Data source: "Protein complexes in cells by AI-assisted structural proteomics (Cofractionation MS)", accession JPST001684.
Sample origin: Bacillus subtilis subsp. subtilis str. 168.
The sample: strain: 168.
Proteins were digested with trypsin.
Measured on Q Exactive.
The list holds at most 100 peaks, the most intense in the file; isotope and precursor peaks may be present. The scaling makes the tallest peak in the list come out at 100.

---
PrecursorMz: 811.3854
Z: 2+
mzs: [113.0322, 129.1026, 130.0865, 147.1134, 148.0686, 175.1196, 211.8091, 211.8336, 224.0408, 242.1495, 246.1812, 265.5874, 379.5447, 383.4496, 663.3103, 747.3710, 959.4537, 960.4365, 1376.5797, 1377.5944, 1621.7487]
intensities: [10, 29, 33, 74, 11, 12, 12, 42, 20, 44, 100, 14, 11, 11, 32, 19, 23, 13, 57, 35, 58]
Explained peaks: y1 = 147.1134 | y2 = 246.1812 | y6 = 663.3103 | b3 = 242.1495 | b7 = 747.3710 | b9 = 959.4537 | b13 = 1376.5797 | y1-H2O = 129.1026 | y1-NH3 = 130.0865 | precursor = 1621.7487 | b13+i = 1377.5944
First choice: GAIYEGRPN[Deamidated]GMNDVK (prob. 40%)